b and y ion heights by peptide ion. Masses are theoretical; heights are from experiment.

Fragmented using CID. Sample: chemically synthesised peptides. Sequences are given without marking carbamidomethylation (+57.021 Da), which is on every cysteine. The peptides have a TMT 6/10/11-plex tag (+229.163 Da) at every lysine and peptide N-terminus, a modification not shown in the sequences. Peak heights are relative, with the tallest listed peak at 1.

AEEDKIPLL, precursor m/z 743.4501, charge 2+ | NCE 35
301.207	0.03 [b1+]
342.239	0.04 [y3+]
430.250	0.06 [b2+]
516.292	0.25 [b5++]
559.292	0.42 [b3+]
572.834	1.00 [b6++]
621.361	0.12 [b7++]
674.319	0.37 [b4+]
677.903	0.61 [b8++]
812.581	0.23 [y5+]
927.608	0.04 [y6+]
1031.577	0.05 [b5+]
1056.650	0.05 [y7+]
1144.661	0.17 [b6+]
1185.693	0.03 [y8+]

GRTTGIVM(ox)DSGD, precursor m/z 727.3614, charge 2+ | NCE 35
393.125	0.01 [y4+]
408.250	0.03 [b6++]
443.293	0.07 [b2+]
457.785	0.06 [b7++]
531.302	0.08 [b8++]
540.161	0.07 [y5+]
544.340	0.02 [b3+]
584.269	0.02 [y11++]
588.816	1.00 [b9++]
632.332	0.13 [b10++]
639.229	0.07 [y6+]
645.388	0.05 [b4+]
660.843	0.27 [b11++]
702.410	0.05 [b5+]
752.313	0.01 [y7+]
815.494	0.08 [b6+]
914.562	0.08 [b7+]
1011.430	0.02 [y10+]
1061.598	0.01 [b8+]

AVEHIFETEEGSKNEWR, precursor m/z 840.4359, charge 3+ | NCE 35
301.207	0.13 [b1+]
333.692	0.13 [b4++]
361.198	0.43 [y2+]
390.234	0.13 [b5++]
400.276	0.17 [b2+]
463.768	0.13 [b6++]
490.241	0.07 [y3+]
524.790	0.03 [y6++]
528.290	0.17 [b7++]
529.318	0.37 [b3+]
553.301	0.53 [y7++]
578.814	0.10 [b8++]
604.284	0.10 [y4+]
617.823	0.33 [y8++]
643.335	0.13 [b9++]
666.377	0.33 [b4+]
682.344	0.10 [y9++]
707.856	0.10 [b10++]
732.868	0.43 [y10++]
736.367	0.10 [b11++]
779.461	0.30 [b5+]
797.389	0.43 [y11++]
870.923	0.07 [y12++]
926.530	0.10 [b6+]
927.465	0.17 [y13++]
958.512	0.13 [b13++]
961.542	0.10 [y5+]
995.995	0.40 [y14++]
1015.533	0.13 [b14++]
1048.574	0.07 [y6+]
1055.572	0.23 [b7+]
1060.516	0.33 [y15++]
1080.055	1.00 [b15++]
1105.595	0.17 [y7+]
1110.050	0.30 [y16++]
1156.620	0.03 [b8+]
1173.094	0.53 [b16++]
1234.638	0.10 [y8+]
1285.663	0.10 [b9+]
1363.680	0.07 [y9+]
1414.705	0.13 [b10+]
1464.728	0.07 [y10+]
1740.839	0.03 [y12+]

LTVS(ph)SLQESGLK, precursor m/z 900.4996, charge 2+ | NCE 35
343.254	0.42 [b1+]
376.276	0.92 [y1+]
444.302	0.31 [b2+]
445.761	0.05 [y6++]
489.360	0.09 [y2+]
502.303	0.03 [y7++]
543.370	0.32 [b3+]
545.819	0.13 [y8++]
546.381	0.28 [y3+]
629.318	0.08 [y9++]
633.413	0.58 [y4+]
678.852	0.06 [y10++]
710.369	0.22 [b4+]
729.376	0.09 [y11++]
762.456	0.32 [y5+]
797.401	0.74 [b5+]
890.514	0.55 [y6+]
910.485	0.13 [b6+]
1003.599	0.20 [y7+]
1038.543	0.18 [b7+]
1090.631	1.00 [y8+]
1167.586	0.37 [b8+]
1254.618	0.07 [b9+]
1257.629	0.18 [y9+]
1311.640	0.05 [b10+]
1356.697	0.07 [y10+]
1424.724	0.39 [b11+]
1457.745	0.34 [y11+]

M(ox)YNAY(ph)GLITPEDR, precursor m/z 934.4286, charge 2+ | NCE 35
290.146	0.15 [y2+]
377.206	0.13 [b1+]
419.188	0.01 [y3+]
422.232	0.06 [y7++]
516.241	1.00 [y4+]
540.269	0.10 [b2+]
572.258	0.02 [y9++]
607.776	0.02 [y10++]
617.289	0.94 [y5+]
654.312	0.14 [b3+]
725.349	0.08 [b4+]
730.373	0.18 [y6+]
746.329	0.01 [y12++]
843.457	0.06 [y7+]
900.479	0.21 [y8+]
968.379	0.08 [b5+]
1025.400	0.05 [b6+]
1138.484	0.17 [b7+]
1143.508	0.11 [y9+]
1214.545	0.26 [y10+]
1251.568	0.76 [b8+]
1328.588	0.19 [y11+]
1352.616	0.15 [b9+]
1449.669	0.01 [b10+]
1491.652	0.23 [y12+]
1578.711	0.09 [b11+]
1693.738	0.25 [b12+]

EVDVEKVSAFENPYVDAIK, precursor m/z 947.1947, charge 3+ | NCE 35
359.213	0.05 [b1+]
376.276	0.18 [y1+]
458.281	0.03 [b2+]
489.360	0.09 [y2+]
517.808	0.03 [y7++]
560.397	0.38 [y3+]
573.308	0.23 [b3+]
574.829	0.05 [y8++]
579.842	0.08 [b6++]
629.376	0.14 [b7++]
672.377	0.11 [b4+]
672.892	0.08 [b8++]
675.424	0.21 [y4+]
708.411	0.11 [b9++]
748.403	0.01 [y11++]
774.492	0.14 [y5+]
781.945	0.22 [b10++]
791.919	0.02 [y12++]
801.419	0.08 [b5+]
841.454	0.02 [y13++]
846.466	0.49 [b11++]
903.488	1.00 [b12++]
937.556	0.07 [y6+]
952.014	0.03 [b13++]
1020.083	0.11 [y14++]
1033.546	0.24 [b14++]
1034.608	0.51 [y7+]
1083.080	0.13 [b15++]
1084.604	0.06 [y15++]
1134.138	0.30 [y16++]
1140.594	0.58 [b16++]
1148.651	0.18 [y8+]
1158.677	0.02 [b6+]
1176.112	0.24 [b17++]
1191.651	0.05 [y17++]
1232.654	0.16 [b18++]
1241.186	0.06 [y18++]
1257.745	0.04 [b7+]
1277.694	0.08 [y9+]
1344.777	0.04 [b8+]
1415.815	0.01 [b9+]
1424.762	0.08 [y10+]
1495.799	0.02 [y11+]
1562.883	0.01 [b10+]
1582.831	0.03 [y12+]
1681.900	0.02 [y13+]
1691.926	0.02 [b11+]
1805.969	0.03 [b12+]